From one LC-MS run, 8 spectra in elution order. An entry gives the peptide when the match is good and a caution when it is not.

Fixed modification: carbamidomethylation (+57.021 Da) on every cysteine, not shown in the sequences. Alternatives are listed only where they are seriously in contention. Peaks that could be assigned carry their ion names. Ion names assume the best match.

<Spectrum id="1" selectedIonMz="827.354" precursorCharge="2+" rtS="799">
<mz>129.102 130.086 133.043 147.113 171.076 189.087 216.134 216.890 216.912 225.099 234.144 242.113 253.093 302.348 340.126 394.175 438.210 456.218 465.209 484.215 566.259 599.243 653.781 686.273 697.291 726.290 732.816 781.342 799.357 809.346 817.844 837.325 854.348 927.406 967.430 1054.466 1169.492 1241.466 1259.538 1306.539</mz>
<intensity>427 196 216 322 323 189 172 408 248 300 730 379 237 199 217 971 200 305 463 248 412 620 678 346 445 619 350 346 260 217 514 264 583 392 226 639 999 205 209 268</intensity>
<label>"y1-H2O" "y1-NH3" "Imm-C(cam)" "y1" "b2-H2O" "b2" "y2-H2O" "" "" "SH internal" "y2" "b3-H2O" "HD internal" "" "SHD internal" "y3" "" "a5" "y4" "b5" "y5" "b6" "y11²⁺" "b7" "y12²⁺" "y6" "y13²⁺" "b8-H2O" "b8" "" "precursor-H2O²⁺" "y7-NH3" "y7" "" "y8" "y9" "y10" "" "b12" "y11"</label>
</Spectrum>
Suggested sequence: STASHDSIQCTACSK with an M+1 precursor
Assignment confidence: 90%
Theoretical neutral mass: 1651.6930 Da; Bond coverage: 13 of 14

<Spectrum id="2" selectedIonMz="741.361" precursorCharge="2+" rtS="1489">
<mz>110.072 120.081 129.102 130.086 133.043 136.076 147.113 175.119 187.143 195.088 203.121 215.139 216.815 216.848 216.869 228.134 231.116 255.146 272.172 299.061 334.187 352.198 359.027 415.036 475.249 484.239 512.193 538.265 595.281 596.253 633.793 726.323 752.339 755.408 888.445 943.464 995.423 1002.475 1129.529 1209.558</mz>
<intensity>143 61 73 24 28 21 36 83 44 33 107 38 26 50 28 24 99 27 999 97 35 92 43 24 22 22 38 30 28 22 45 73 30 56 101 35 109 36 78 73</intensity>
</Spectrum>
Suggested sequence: none found

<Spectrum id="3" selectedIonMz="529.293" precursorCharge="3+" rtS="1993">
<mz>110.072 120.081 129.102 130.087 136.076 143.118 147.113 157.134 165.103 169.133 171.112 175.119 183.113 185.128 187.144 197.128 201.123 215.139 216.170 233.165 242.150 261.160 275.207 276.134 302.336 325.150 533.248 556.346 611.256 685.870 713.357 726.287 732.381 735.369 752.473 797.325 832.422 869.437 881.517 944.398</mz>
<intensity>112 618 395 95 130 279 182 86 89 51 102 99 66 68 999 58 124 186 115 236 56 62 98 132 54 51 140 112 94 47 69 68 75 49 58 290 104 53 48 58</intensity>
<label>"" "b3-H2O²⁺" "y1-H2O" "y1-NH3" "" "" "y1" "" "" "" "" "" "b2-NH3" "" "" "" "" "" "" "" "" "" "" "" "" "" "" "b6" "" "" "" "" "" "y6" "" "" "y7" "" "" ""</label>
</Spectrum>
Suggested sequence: KAGVSLPTPSECLVK
Assignment confidence: 85%
Theoretical neutral mass: 1584.8545 Da; Bond coverage: 4 of 14

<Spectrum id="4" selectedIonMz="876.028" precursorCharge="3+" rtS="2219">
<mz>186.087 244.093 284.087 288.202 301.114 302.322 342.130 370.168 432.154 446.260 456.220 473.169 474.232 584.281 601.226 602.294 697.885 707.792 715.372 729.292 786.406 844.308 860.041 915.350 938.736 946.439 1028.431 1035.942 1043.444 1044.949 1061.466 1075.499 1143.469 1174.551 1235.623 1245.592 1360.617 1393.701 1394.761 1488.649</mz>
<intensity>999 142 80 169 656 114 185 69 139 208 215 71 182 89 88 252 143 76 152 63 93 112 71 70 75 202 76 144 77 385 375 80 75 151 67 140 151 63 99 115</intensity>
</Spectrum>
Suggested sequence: unknown

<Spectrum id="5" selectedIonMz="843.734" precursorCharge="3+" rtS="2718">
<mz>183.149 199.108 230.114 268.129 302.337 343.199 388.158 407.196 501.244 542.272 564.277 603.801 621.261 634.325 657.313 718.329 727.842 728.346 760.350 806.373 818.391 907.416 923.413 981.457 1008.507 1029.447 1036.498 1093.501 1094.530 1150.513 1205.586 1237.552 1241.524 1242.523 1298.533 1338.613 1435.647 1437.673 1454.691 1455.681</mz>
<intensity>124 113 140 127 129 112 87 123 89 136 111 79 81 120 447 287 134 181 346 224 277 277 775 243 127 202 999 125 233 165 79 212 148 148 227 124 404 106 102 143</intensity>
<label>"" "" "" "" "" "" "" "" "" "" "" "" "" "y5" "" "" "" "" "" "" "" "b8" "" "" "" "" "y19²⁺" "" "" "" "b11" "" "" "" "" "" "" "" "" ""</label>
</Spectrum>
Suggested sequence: ENITAYTNAINSLDSSNSEINMK
Assignment confidence: 40%
Runners-up: TRYGDCLGSRLIDECVAAETSR (5%)
Different peptides fit this precursor.

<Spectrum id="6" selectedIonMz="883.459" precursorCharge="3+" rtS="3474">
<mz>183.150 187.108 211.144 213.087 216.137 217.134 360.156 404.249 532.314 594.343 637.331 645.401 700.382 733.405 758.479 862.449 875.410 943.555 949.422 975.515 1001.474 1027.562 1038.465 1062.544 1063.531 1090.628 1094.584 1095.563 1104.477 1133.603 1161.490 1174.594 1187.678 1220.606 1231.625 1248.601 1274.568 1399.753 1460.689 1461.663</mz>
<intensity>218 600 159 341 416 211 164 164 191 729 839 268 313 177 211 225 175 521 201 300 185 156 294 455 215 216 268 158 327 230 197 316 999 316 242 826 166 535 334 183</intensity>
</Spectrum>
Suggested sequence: none found

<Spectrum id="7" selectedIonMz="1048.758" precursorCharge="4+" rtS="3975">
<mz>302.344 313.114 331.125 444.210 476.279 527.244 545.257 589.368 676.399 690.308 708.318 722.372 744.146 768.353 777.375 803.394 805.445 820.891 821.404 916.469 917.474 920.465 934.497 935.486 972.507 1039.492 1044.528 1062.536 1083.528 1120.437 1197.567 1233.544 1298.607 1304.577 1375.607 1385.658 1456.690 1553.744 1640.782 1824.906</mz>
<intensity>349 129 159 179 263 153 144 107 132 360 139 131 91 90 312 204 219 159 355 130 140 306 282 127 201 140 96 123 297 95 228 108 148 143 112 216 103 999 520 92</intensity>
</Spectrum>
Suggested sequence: no reliable match

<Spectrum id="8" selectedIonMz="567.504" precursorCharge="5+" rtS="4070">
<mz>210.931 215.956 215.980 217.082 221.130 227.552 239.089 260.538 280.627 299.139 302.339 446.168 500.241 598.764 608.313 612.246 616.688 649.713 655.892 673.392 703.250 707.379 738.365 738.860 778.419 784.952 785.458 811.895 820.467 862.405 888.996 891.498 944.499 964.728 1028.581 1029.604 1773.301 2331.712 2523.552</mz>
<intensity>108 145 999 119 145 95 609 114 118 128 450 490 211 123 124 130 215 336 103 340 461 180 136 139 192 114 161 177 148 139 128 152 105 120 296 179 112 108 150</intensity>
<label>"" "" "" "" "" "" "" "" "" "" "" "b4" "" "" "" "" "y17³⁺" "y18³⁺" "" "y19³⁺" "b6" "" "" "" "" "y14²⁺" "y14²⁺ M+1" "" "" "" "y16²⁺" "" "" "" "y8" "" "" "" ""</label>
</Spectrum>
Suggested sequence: MAQDPCIAVAAHSLGALVNFLEHLKK
Assignment confidence: 90%
Theoretical neutral mass: 2832.4779 Da; Bond coverage: 8 of 25

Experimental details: The biological source of the sample is Giardia duodenalis assemblage B. The sample: strain: WBC6; material: trophozoites; genotype: wild type (untransfected); medium: modified TYI-S-33. Digestion protease: trypsin. Which instrument and fragmentation? Q Exactive HF and HCD.